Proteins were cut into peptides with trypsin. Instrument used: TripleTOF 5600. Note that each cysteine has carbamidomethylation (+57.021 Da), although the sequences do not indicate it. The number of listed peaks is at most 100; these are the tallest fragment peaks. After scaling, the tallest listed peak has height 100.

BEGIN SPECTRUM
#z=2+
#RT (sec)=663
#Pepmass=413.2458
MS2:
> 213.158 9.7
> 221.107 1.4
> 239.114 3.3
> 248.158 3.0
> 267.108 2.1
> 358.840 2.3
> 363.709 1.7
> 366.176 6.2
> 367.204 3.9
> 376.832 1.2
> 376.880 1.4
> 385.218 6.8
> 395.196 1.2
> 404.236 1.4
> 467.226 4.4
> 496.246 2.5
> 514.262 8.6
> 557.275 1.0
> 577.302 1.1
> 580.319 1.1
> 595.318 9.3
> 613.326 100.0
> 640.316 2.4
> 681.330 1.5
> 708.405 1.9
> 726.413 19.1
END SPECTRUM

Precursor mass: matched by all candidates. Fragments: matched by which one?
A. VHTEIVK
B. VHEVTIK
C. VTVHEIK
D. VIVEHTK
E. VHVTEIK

Choose D, VIVEHTK.

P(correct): 0.99
Assignments:
248.158  y2
385.218  y3
514.262  y4
613.326  y5
726.413  y6
363.709  y6++
213.158  b2
367.204  y3-H2O
496.246  y4-H2O
595.318  y5-H2O
708.405  y6-H2O
404.236  prec-H2O++
239.114  int. HT
267.108  int. EH
366.176  int. VEH
467.226  int. VEHT